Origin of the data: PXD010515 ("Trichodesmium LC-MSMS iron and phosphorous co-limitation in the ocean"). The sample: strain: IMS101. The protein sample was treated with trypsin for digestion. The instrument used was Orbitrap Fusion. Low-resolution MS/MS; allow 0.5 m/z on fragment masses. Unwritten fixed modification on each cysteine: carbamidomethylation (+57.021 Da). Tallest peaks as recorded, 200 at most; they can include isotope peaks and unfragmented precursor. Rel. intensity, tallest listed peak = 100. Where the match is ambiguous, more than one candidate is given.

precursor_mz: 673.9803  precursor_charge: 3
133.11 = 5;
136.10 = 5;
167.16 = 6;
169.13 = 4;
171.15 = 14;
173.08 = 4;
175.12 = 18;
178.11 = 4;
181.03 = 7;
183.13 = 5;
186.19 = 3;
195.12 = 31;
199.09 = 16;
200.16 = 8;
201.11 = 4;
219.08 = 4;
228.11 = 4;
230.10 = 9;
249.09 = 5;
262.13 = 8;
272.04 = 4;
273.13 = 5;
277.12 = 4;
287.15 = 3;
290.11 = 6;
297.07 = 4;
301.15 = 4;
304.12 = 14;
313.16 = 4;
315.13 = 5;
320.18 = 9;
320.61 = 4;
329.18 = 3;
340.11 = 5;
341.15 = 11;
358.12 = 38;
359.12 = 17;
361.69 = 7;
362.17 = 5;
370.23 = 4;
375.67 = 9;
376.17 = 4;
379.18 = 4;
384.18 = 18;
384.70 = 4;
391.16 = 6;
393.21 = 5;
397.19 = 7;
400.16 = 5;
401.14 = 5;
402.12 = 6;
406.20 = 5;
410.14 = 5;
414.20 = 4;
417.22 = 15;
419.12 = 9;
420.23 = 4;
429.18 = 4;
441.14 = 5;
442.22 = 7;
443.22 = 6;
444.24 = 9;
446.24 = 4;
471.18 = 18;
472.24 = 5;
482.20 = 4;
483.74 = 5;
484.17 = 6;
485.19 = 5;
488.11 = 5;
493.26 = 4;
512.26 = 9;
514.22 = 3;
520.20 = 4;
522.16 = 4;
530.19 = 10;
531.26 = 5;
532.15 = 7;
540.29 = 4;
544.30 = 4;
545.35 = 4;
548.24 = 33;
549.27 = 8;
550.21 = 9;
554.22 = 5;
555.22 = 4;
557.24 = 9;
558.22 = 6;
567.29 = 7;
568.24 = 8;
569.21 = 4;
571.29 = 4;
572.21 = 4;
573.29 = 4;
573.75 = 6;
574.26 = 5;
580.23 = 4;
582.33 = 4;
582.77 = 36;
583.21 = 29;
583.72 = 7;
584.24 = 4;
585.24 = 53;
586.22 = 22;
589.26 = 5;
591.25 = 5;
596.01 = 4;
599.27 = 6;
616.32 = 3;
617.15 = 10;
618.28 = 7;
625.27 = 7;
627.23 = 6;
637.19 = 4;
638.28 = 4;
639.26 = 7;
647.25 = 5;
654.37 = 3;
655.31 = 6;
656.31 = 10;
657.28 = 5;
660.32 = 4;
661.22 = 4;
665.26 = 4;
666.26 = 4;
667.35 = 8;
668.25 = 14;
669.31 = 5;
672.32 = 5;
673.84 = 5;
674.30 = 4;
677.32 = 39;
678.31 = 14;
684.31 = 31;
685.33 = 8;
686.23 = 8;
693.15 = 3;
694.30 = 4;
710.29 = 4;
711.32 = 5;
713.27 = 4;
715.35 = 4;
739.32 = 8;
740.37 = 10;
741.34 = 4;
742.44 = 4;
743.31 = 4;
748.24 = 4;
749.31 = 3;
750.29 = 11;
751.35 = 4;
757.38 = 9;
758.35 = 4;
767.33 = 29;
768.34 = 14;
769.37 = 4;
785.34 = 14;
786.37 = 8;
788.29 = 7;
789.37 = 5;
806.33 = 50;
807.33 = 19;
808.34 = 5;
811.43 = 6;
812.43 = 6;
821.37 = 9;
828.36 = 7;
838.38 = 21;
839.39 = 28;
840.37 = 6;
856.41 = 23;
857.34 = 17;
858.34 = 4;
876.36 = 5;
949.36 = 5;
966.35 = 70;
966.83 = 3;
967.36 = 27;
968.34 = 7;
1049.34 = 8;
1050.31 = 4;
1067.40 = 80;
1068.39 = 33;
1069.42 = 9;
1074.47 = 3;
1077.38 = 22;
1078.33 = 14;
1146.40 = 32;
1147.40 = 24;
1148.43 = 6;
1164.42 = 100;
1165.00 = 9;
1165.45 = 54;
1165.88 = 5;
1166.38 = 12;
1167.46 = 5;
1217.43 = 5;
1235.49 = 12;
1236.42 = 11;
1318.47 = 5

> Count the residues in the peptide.
Residue count: 17.

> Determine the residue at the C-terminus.
Arginine, i.e. R.

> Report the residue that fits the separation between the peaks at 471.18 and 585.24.
The two peaks differ by 114.06; this matches asparagine (N), residue mass 114.04.

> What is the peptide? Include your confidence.
GHYLNVTAPTCEEMLER
Match confidence: firm, 99%

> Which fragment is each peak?
| m/z | ion |
|---|---|
| 175.12 | y_1 |
| 304.12 | y_2 |
| 417.22 | y_3 |
| 548.24 | y_4 |
| 677.32 | y_5 |
| 806.33 | y_6 |
| 966.35 | y_7 |
| 1067.40 | y_8 |
| 1164.42 | y_9 |
| 582.77 | y_9++ |
| 1235.49 | y_10 |
| 195.12 | b_2 |
| 358.12 | b_3 |
| 471.18 | b_4 |
| 585.24 | b_5 |
| 684.31 | b_6 |
| 785.34 | b_7 |
| 856.41 | b_8 |
| 568.24 | b_5-NH3 |
| 767.33 | b_7-H2O |
| 838.38 | b_8-H2O |
| 839.39 | b_8-NH3 |
| 557.24 | a_5 |
| 656.31 | a_6 |
| 757.38 | a_7 |
| 668.25 | p-H2O+++ |
| 136.10 | imm(Y) |
| 472.24 | b_4 iso1 |
| 549.27 | y_4 iso1 |
| 569.21 | b_5-NH3 iso1 |
| 586.22 | b_5 iso1 |
| 678.31 | y_5 iso1 |
| 685.33 | b_6 iso1 |
| 786.37 | b_7 iso1 |
| 807.33 | y_6 iso1 |
| 840.37 | b_8-NH3 iso1 |
| 1068.39 | y_8 iso1 |
| 1236.42 | y_10 iso1 |